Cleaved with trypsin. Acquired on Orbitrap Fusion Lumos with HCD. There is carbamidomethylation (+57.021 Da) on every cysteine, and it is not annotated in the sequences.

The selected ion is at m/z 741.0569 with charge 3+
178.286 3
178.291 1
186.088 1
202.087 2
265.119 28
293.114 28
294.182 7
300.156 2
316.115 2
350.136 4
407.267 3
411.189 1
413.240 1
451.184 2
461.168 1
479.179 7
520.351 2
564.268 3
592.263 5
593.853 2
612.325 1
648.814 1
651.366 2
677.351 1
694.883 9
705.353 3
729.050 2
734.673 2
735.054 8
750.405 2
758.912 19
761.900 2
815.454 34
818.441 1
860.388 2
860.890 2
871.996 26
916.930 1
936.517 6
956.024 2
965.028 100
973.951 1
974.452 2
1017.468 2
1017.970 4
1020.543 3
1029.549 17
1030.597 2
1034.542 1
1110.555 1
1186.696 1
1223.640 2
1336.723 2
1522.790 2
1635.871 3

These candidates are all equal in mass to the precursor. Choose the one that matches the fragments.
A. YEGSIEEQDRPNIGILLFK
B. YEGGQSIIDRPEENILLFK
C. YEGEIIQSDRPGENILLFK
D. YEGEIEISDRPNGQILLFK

C; YEGEIIQSDRPGENILLFK. In terms of matched b and y ions, the counts are 8 for A, 8 for B, 19 for C and 12 for D.

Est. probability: 0.99
What each peak is: a2 = 265.119 | b2 = 293.114 | y2 = 294.182 | internal GEI = 300.156 | internal EGE = 316.115 | b3 = 350.136 | y3 = 407.267 | internal GEII = 413.240 | a4 = 451.184 | b4-18 = 461.168 | b4 = 479.179 | y4 = 520.351 | a5 = 564.268 | b5 = 592.263 | y10^2+ = 593.853 | y11^2+ = 651.366 | a6 = 677.351 | y12^2+ = 694.883 | b6 = 705.353 | precursor-18^3+ = 735.054 | y13-17^2+ = 750.405 | y13^2+ = 758.912 | y14^2+ = 815.454 | y15^2+ = 871.996 | y16^2+ = 936.517 | y17-18^2+ = 956.024 | y17^2+ = 965.028 | y18-18^2+ = 1020.543 | y18^2+ = 1029.549 | y9 = 1030.597 | y10 = 1186.696